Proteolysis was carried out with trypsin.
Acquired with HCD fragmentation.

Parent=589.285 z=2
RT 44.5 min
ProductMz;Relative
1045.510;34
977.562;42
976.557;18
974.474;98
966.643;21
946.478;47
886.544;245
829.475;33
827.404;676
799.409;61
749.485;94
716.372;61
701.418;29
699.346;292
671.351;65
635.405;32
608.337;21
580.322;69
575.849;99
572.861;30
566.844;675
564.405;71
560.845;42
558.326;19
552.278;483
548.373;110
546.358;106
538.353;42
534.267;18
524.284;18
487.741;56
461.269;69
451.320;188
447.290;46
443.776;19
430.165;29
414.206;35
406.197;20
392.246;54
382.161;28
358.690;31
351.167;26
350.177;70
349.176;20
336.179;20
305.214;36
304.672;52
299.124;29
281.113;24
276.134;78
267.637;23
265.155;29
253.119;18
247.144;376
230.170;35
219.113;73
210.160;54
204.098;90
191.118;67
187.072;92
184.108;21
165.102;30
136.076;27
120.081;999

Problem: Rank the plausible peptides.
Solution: [TMTpro]-SC[Carbamidomethyl]FQFAN
Estimated confidence: 0.98

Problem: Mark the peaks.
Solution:
  120.081 imm(F)
  827.404 b4
  552.278 b2
  699.346 b3
  974.474 b5
  187.072 y2-NH3
  204.098 y2
  276.134 FQ internal
  219.113 FA internal
  191.118 FA-CO internal
  671.351 a3
  799.409 a4
  392.246 b1
  946.478 a5
  305.214 intact tag
  1045.510 b6
  351.167 y3
  534.267 b2-H2O
  524.284 a2